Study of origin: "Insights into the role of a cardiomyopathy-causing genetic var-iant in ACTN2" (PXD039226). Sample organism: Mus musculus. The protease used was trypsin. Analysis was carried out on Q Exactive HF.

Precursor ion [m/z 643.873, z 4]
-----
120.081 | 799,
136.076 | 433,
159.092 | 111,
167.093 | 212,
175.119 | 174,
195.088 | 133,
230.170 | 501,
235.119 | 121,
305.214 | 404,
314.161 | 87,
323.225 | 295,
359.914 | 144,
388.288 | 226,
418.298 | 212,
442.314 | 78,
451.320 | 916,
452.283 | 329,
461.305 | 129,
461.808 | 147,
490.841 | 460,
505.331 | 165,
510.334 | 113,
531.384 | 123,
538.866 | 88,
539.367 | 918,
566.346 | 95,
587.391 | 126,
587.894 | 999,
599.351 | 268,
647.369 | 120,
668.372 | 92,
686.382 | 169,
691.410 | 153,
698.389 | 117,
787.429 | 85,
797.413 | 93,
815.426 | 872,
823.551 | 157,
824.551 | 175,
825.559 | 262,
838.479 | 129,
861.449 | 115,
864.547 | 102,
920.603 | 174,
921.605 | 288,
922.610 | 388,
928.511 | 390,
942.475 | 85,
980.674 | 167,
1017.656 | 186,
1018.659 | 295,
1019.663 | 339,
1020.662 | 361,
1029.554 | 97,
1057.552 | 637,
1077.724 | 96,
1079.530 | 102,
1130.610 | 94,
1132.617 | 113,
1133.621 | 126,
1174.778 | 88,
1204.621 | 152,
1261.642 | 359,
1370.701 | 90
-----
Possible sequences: {"(tmtpro)-FFSELEFGHPPPK(tmtpro)K(tmtpro)": "secure"}
Mods: a TMTpro tag on the N-terminus, a TMTpro tag on K13 and a TMTpro tag on K14 | Elemental formula: C105[13C]21H189N21[15N]6O29 | Monoisotopic mass: 2571.4671 Da | Intensity explained: 56% | Bonds covered: 13 of 13 | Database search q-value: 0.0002 | Neutral mass: 2571.463 Da
Labelled peaks:
| m/z | ion |
|---|---|
| 120.081 | F immonium |
| 167.093 | internal GH-CO |
| 195.088 | internal GH |
| 235.119 | internal HP |
| 305.214 | tag ion |
| 359.914 | y4+++ |
| 442.314 | y2++ |
| 451.320 | y1 |
| 452.283 | b1 |
| 490.841 | y3++ |
| 539.367 | y4++ |
| 587.894 | y5++ |
| 599.351 | b2 |
| 668.372 | b3-H2O |
| 686.382 | b3 |
| 787.429 | a4 |
| 797.413 | b4-H2O |
| 815.426 | b4 |
| 928.511 | b5 |
| 980.674 | y3 |
| 1029.554 | a6 |
| 1057.552 | b6 |
| 1077.724 | y4 |
| 1174.778 | y5 |
| 1204.621 | b7 |
| 1261.642 | b8 |